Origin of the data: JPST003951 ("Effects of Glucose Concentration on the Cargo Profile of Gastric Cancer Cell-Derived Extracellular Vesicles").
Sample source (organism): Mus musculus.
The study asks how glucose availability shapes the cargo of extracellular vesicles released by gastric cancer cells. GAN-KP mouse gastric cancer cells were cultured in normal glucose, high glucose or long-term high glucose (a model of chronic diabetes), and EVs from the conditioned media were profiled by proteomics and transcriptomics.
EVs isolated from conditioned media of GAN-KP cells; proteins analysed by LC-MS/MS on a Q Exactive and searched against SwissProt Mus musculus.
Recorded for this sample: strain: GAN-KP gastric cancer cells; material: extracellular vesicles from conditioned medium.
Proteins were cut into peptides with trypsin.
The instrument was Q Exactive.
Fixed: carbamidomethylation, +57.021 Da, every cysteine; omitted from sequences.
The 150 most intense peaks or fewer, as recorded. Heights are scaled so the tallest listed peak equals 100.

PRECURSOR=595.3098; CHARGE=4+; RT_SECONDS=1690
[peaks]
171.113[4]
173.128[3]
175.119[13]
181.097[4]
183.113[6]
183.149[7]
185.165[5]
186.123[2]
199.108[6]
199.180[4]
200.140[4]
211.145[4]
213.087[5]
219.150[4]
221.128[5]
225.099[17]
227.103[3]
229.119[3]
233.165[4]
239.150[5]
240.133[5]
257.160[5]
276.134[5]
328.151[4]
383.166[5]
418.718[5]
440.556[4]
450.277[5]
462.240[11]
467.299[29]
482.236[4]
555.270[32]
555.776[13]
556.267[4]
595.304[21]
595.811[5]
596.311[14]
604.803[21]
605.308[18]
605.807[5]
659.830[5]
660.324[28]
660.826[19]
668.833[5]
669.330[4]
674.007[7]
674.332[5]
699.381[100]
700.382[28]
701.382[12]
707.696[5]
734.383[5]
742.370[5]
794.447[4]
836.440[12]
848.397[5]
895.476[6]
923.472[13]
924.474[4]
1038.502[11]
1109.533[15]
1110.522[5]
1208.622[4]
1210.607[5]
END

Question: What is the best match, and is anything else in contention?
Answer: KQPIPTETFQVADSHPEVAQR
Match probability: 0.99

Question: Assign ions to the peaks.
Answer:
mz,ion
175.119,y1
699.381,y6
836.440,y7
418.718,y7++
923.472,y8
462.240,y8++
1038.502,y9
1109.533,y10
555.270,y10++
1208.622,y11
604.803,y11++
668.833,y12++
742.370,y13++
257.160,b2
467.299,b4
794.447,b7
895.476,b8
659.830,y12-H2O++
660.324,y12-NH3++
848.397,y15-H2O++
239.150,b2-H2O
240.133,b2-NH3
450.277,b4-NH3
171.113,int. VA
181.097,int. PT-H2O
183.149,int. PI-CO
199.108,int. PT
211.145,int. PI
225.099,int. SH
227.103,int. PE
229.119,int. EV
276.134,int. FQ
328.151,int. PTE
555.776,y10++ isotope
605.308,y11++ isotope
605.807,y11++ 2nd isotope
660.826,y12-NH3++ isotope
669.330,y12++ isotope
700.382,y6 isotope
701.382,y6 2nd isotope
924.474,y8 isotope

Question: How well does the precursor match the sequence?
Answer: The error is +3.1 ppm relative to the theoretical m/z of 595.3079.

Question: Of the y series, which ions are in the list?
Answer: y1, y6, y7, y8, y9, y10, y11, y12 and y13.